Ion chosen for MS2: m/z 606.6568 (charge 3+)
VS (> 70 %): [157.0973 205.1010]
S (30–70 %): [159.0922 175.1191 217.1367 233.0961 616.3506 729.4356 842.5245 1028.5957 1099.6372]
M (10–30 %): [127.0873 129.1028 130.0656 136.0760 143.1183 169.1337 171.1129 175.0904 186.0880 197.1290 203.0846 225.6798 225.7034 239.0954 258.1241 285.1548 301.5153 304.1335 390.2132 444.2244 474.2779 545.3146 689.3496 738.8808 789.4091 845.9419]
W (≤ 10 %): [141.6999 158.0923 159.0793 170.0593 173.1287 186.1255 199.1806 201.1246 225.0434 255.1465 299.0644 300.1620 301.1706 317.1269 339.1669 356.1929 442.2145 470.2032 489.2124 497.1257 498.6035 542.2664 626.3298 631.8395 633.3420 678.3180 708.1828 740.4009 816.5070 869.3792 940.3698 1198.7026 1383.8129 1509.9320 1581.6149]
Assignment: TMAMANVAWILAANGKR
Certainty: 99%
Molecular formula: C79H132N24O21S2
Theoretical neutral mass: 1816.9440 Da
Error: +2.5 ppm
Cleavages seen: 11 of 16
Protein match: FxSxx-COOH system tetratricopeptide repeat protein (fxsT, A0ABY6I2X8)
Location: 22-38
Neutral mass: 1816.949 Da
Peak annotations: a(2) = 205.1010, y(9) = 1028.5957, y(7) = 729.4356, b(2) = 233.0961, y(10) = 1099.6372, y(8) = 842.5245, y(1) = 175.1191, y(6) = 616.3506, W immonium = 159.0922, int MA-28 = 175.0904, int AN = 186.0880, y(5) = 545.3146, int VA-28 = 143.1183, b(3) = 304.1335, int VA = 171.1129, int MA = 203.0846, y(4) = 474.2779, int ANV = 285.1548, int AW = 258.1241, y(6)-17^2 = 300.1620, int MAN = 317.1269, int ANVA = 356.1929, y(11) = 1198.7026, y(1)-17 = 158.0923, int GK = 186.1255

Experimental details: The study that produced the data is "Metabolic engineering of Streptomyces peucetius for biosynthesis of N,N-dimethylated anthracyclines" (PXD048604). This one is from Streptomyces peucetius subsp. caesius. Proteolysis: trypsin. Tandem mass spectra were obtained on Q Exactive HF by means of HCD fragmentation.